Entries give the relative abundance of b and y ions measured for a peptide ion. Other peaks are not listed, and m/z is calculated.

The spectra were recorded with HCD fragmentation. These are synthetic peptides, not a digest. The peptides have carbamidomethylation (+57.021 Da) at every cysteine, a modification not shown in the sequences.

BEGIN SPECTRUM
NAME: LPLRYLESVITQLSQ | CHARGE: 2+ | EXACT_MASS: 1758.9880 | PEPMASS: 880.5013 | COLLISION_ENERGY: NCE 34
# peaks
147.076 (57) = y1
211.144 (5) = b2
234.108 (68) = y2
347.193 (17) = y3
475.251 (4) = y4
480.329 (6) = b4
486.779 (12) = b8++
536.313 (17) = b9++
576.299 (8) = y5
592.856 (4) = b10++
643.379 (16) = b11++
643.393 (16) = b5
707.409 (7) = b12++
756.477 (13) = b6
763.951 (5) = b13++
885.519 (27) = b7
972.551 (30) = b8
1071.620 (100) = b9
1184.704 (59) = b10
1285.751 (22) = b11
1413.810 (39) = b12
1526.894 (18) = b13
1613.926 (4) = b14
END SPECTRUM

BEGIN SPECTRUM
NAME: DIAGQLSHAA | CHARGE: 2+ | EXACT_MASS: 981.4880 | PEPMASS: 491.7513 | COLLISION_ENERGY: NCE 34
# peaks
161.092 (4) = y2
229.118 (96) = b2
298.151 (67) = y3
300.155 (13) = b3
313.666 (3) = y6++
357.177 (3) = b4
377.696 (2) = y8++
385.183 (51) = y4
485.235 (2) = b5
498.267 (30) = y5
598.320 (1) = b6
626.326 (6) = y6
683.347 (51) = y7
754.384 (100) = y8
END SPECTRUM

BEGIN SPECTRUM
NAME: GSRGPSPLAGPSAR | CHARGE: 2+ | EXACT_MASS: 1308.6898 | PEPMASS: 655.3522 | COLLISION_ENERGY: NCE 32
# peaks
145.061 (3) = b2
175.119 (56) = y1
301.162 (54) = b3
358.183 (14) = b4
384.722 (11) = y8++
430.241 (13) = y4
476.764 (4) = y10++
487.262 (29) = y5
505.275 (6) = y11++
542.268 (16) = b6
558.299 (23) = y6
583.325 (6) = y12++
752.405 (19) = b8
768.436 (64) = y8
823.442 (39) = b9
855.468 (14) = y9
880.464 (35) = b10
952.521 (38) = y10
1009.543 (100) = y11
1064.548 (9) = b12
1135.585 (20) = b13
END SPECTRUM

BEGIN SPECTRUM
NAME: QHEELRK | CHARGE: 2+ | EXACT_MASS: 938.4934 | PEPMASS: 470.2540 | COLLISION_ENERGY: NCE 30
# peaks
147.113 (31) = y1
266.125 (6) = b2
303.214 (4) = y2
397.201 (100) = b6++
406.225 (49) = y6++
416.298 (25) = y3
545.341 (39) = y4
674.383 (88) = y5
END SPECTRUM

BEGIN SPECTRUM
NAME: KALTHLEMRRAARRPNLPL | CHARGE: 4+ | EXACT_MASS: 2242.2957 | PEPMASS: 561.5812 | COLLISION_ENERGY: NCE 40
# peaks
132.102 (26) = y1
200.139 (7) = b2
229.155 (51) = y2
484.289 (16) = y12+++
504.309 (4) = y9++
551.330 (3) = b5
564.998 (6) = y14+++
596.681 (10) = b15+++
610.685 (19) = y15+++
644.367 (42) = y16+++
654.372 (9) = b11++
682.062 (46) = y17+++
705.741 (100) = y18+++
725.930 (8) = y12++
END SPECTRUM

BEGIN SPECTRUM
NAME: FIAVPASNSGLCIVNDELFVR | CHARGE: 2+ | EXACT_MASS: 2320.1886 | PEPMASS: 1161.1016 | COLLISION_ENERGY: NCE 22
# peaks
175.119 (7) = y1
261.160 (8) = b2
332.197 (51) = b3
421.256 (4) = y3
431.265 (35) = b4
892.452 (8) = y7
945.973 (100) = y17++
991.521 (6) = y8
995.507 (17) = y18++
1031.025 (9) = y19++
1057.568 (5) = b11
1104.605 (6) = y9
1264.635 (9) = y10
1330.682 (4) = b13
1434.741 (5) = y12
1890.938 (22) = y17
END SPECTRUM

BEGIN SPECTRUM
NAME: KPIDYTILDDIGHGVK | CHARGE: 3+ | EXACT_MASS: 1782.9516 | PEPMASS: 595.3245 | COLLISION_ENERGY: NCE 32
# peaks
147.113 (13) = y1
220.634 (1) = y4++
226.155 (4) = b2
246.181 (3) = y2
249.145 (2) = y5++
303.203 (16) = y3
305.687 (9) = y6++
339.239 (8) = b3
359.692 (4) = b6++
363.201 (7) = y7++
416.234 (1) = b7++
420.714 (9) = y8++
440.262 (15) = y4
454.266 (9) = b4
472.776 (1) = b8++
477.256 (17) = y9++
497.283 (52) = y5
530.290 (2) = b9++
533.798 (2) = y10++
584.322 (1) = y11++
587.803 (1) = b10++
610.367 (34) = y6
617.329 (22) = b5
665.854 (2) = y12++
718.377 (85) = b6
723.367 (2) = y13++
725.394 (37) = y7
741.385 (1) = b13++
769.896 (5) = b14++
779.909 (2) = y14++
819.430 (4) = b15++
828.436 (10) = y15++
831.461 (81) = b7
840.421 (100) = y8
944.545 (5) = b8
953.505 (60) = y9
1059.572 (2) = b9
1066.589 (9) = y10
1167.637 (5) = y11
1174.599 (11) = b10
1287.683 (1) = b11
1330.700 (1) = y12
1344.705 (1) = b12
1445.727 (3) = y13
END SPECTRUM

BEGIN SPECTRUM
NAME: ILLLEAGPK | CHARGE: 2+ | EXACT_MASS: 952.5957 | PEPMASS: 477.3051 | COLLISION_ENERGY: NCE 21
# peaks
147.113 (1) = y1
227.175 (54) = b2
244.166 (1) = y2
301.187 (1) = y3
340.259 (8) = b3
364.221 (6) = y7++
372.224 (2) = y4
420.763 (2) = y8++
453.344 (1) = b4
501.267 (8) = y5
582.386 (1) = b5
614.351 (23) = y6
727.435 (100) = y7
840.519 (16) = y8
END SPECTRUM

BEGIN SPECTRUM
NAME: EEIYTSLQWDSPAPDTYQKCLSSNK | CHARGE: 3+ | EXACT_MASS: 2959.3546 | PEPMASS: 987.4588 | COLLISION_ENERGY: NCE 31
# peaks
147.113 (7) = y1
259.092 (100) = b2
261.156 (10) = y2
348.188 (15) = y3
372.177 (37) = b3
435.220 (26) = y4
535.240 (7) = b4
548.304 (10) = y5
614.803 (7) = y10++
636.288 (4) = b5
672.317 (2) = y11++
708.334 (23) = y6
720.843 (48) = y12++
723.320 (3) = b6
756.362 (7) = y13++
804.888 (29) = y14++
836.429 (16) = y7
848.404 (36) = y15++
905.917 (16) = y16++
964.488 (11) = y8
998.957 (29) = y17++
1062.986 (11) = y18++
1119.528 (9) = y19++
1127.551 (6) = y9
1163.044 (13) = y20++
1213.568 (13) = y21++
1228.599 (14) = y10
1263.578 (2) = b21++
1295.100 (8) = y22++
1343.626 (4) = y11
1351.642 (3) = y23++
1352.600 (2) = b11
1440.679 (42) = y12
1511.716 (6) = y13
1608.769 (20) = y14
1695.801 (9) = y15
1810.828 (6) = y16
1996.907 (2) = y17
END SPECTRUM

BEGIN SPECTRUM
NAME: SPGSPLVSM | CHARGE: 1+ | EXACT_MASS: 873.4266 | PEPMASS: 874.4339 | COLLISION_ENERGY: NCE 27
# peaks
150.058 (1) = y1
185.092 (4) = b2
237.090 (3) = y2
242.114 (9) = b3
329.146 (25) = b4
336.159 (8) = y3
426.198 (5) = b5
449.243 (3) = y4
539.282 (46) = b6
546.296 (100) = y5
633.328 (6) = y6
638.351 (93) = b7
690.349 (4) = y7
725.383 (19) = b8
787.402 (11) = y8
END SPECTRUM

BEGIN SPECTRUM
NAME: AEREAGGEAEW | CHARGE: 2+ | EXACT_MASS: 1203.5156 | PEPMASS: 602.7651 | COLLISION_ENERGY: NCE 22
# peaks
201.087 (6) = b2
205.097 (62) = y1
334.140 (9) = y2
357.188 (1) = b3
400.680 (4) = b8++
405.177 (4) = y3
436.199 (13) = b9++
486.231 (2) = b4
500.720 (32) = b10++
502.725 (1) = y9++
534.219 (1) = y4
557.268 (5) = b5
567.247 (1) = y10++
591.241 (1) = y5
614.289 (3) = b6
648.262 (2) = y6
671.311 (3) = b7
719.299 (1) = y7
800.353 (21) = b8
848.342 (1) = y8
871.390 (37) = b9
1000.433 (100) = b10
1004.443 (1) = y9
END SPECTRUM

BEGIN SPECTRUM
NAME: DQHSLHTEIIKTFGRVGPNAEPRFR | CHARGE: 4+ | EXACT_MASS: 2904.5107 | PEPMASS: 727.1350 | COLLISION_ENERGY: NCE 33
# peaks
175.119 (56) = y1
244.093 (13) = b2
288.174 (100) = y4++
322.187 (6) = y2
381.152 (46) = b3
468.184 (28) = b4
474.712 (32) = b8++
501.604 (5) = y13+++
531.254 (20) = b9++
575.341 (24) = y4
577.985 (19) = y15+++
581.268 (11) = b5
615.680 (10) = y16+++
653.374 (20) = y17+++
678.368 (13) = y12++
696.388 (20) = y18+++
702.367 (9) = b12++
730.071 (64) = y19+++
751.902 (21) = y13++
775.757 (76) = y20+++
802.426 (67) = y14++
813.452 (42) = y21+++
842.463 (77) = y22+++
866.474 (44) = y15++
882.463 (20) = b15++
888.149 (43) = y23+++
923.016 (30) = y16++
948.417 (10) = b8
979.558 (13) = y17++
1094.603 (23) = y19++
END SPECTRUM

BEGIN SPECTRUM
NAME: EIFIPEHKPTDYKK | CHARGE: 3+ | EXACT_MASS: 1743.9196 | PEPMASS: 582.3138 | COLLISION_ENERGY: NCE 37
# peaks
147.113 (29) = y1
243.134 (30) = b2
275.208 (18) = y2
376.203 (1) = y6++
390.202 (8) = b3
438.271 (35) = y3
508.780 (29) = y8++
553.298 (7) = y4
573.301 (6) = y9++
621.828 (79) = y10++
654.346 (5) = y5
678.370 (8) = y11++
751.398 (100) = y6
751.904 (2) = y12++
879.493 (25) = y7
1016.552 (14) = y8
1145.595 (5) = y9
1242.648 (16) = y10
END SPECTRUM

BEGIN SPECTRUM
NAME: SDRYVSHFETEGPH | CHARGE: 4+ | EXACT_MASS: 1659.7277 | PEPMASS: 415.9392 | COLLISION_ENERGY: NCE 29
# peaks
155.579 (2) = y3++
156.077 (100) = y1
203.066 (3) = b2
253.130 (46) = y2
261.619 (2) = b4++
310.151 (42) = y3
311.153 (5) = b5++
359.167 (12) = b3
423.199 (29) = b7++
439.194 (12) = y4
477.209 (4) = y8++
486.897 (5) = y12+++
496.733 (15) = b8++
520.725 (14) = y9++
522.231 (15) = b4
525.239 (20) = y13+++
540.241 (8) = y5
561.254 (33) = b9++
611.778 (11) = b10++
621.299 (9) = b5
669.284 (7) = y6
708.331 (11) = b6
816.352 (6) = y7
845.390 (13) = b7
END SPECTRUM